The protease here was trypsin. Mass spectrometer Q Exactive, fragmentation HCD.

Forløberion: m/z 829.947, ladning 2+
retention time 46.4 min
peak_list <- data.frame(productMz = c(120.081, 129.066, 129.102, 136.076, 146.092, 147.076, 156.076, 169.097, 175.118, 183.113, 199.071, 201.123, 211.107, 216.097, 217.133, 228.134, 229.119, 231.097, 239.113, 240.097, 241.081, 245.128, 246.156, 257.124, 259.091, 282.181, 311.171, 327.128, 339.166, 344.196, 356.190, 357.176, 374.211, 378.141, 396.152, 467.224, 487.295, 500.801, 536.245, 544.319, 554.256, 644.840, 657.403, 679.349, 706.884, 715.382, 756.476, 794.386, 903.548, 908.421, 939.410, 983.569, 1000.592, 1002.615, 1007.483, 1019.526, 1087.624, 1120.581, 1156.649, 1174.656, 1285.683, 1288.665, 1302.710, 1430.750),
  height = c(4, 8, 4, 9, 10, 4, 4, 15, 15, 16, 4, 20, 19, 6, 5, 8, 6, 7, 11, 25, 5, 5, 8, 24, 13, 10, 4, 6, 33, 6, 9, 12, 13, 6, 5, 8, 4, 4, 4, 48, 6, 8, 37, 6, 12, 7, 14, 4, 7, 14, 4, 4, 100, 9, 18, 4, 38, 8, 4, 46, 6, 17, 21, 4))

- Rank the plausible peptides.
  EVQQSSPFVIGLQAR [0.99]

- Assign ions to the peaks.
  imm(F) (120.081) | y1 (175.118) | a2 (201.123) | b2-H2O (211.107) | int. QS (216.097) | int. PF-CO (217.133) | int. VQ (228.134) | b2 (229.119) | int. PF (245.128) | y2 (246.156) | int. QQ (257.124) | b3-H2O (339.166) | int. PFV (344.196) | int. VQQ (356.190) | b3 (357.176) | y3 (374.211) | b4-H2O (467.224) | y4 (487.295) | y9++ (500.801) | y5 (544.319) | b5-H2O (554.256) | y6 (657.403) | y13-H2O++ (706.884) | y7 (756.476) | y8 (903.548) | y9-NH3 (983.569) | y9 (1000.592) | y10 (1087.624) | y11-H2O (1156.649) | y11 (1174.656) | b12 (1285.683) | y12 (1302.710) | y13 (1430.750)

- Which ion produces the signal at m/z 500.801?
  The peak at m/z 500.801 is y9++: the last 9 residues (PFVIGLQAR), charge 2+.

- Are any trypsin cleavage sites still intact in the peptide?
  Missed sites: 0.

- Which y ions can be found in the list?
  y1, y2, y3, y4, y5, y6, y7, y8, y9, y10, y11, y12 and y13.